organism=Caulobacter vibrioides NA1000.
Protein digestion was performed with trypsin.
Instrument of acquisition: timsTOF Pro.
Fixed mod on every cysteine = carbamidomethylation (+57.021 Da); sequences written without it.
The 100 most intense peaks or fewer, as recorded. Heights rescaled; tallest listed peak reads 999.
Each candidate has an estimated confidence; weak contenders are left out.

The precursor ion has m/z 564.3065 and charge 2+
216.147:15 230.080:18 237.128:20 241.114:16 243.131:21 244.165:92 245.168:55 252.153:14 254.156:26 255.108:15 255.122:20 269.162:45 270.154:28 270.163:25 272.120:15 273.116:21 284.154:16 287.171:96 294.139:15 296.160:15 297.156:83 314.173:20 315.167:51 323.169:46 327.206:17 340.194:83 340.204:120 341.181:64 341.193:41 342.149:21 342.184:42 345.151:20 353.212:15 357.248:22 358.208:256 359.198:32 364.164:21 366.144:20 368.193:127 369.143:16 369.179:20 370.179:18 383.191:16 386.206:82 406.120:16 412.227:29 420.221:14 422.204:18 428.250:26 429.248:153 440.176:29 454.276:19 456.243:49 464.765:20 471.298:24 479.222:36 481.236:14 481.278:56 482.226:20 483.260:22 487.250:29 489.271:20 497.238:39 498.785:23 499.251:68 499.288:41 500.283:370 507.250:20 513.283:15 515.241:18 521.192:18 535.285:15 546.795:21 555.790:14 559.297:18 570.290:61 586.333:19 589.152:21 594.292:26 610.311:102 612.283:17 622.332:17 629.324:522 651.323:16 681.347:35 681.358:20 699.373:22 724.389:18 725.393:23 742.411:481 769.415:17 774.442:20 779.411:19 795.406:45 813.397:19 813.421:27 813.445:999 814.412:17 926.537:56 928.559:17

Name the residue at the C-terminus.
That is lysine (K).

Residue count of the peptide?
A total of 12 residues.

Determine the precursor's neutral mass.
By the relation M = (m/z − 1.00728) × 2, M is 1126.598 Da.

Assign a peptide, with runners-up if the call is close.
  GGSIALEAANPK	confident

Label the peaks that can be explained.
244.165 (y2); 358.208 (y3); 429.248 (y4); 500.283 (y5); 629.324 (y6); 742.411 (y7); 813.445 (y8); 926.537 (y9); 315.167 (b4); 386.206 (b5); 499.288 (b6); 699.373 (b8); 341.181 (y3-NH3); 412.227 (y4-NH3); 483.260 (y5-NH3); 724.389 (y7-H2O); 725.393 (y7-NH3); 297.156 (b4-H2O); 368.193 (b5-H2O); 481.278 (b6-H2O); 610.311 (b7-H2O); 681.358 (b8-H2O); 287.171 (a4); 555.790 (precursor-NH3(2+)); 296.160 (ALE-H2O internal); 314.173 (ALE internal)

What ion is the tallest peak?
The ion y8 gives the peak at m/z 813.445; it corresponds to the last 8 residues (ALEAANPK), charge 1+.

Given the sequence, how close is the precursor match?
m/z calculated: 564.3064. Resulting error: +0.2 ppm.

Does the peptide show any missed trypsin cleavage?
None present.